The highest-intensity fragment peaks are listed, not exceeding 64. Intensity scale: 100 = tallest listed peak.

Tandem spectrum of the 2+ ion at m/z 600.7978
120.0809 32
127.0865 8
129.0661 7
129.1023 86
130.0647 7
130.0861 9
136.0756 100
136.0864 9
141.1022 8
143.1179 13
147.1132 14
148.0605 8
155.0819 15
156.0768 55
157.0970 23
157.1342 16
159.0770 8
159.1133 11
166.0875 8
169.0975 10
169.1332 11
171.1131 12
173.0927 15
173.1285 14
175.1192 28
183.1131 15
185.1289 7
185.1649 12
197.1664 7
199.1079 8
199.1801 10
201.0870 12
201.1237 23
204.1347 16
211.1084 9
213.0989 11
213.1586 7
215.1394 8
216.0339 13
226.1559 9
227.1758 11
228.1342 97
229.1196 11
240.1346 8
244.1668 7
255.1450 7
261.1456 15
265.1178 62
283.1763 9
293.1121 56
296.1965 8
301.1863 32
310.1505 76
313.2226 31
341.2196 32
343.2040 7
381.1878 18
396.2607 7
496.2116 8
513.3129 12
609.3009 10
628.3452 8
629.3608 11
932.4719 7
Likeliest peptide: YEVTVIDAPGH
P(correct): 0.99
Calculated monoisotopic mass: 1199.5823 Da
Precursor error: -1.0 ppm
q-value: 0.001
Precursor neutral mass: 1199.581 Da
Cleavage: one end was not made by the enzyme
Ions assigned: 156.0768 is y1+; 213.0989 is y2+; 310.1505 is y3+; 381.1878 is y4+; 496.2116 is y5+; 609.3009 is y6+; 293.1121 is b2+; 265.1178 is a2+; 136.0756 is Y immonium

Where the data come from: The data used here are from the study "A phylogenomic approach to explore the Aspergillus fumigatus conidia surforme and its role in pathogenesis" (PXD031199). Sample conditions: material: conidial surface peptides (trypsin shaving); medium: potato dextrose agar. The proteins underwent trypsin digestion. MS used: Q Exactive HF.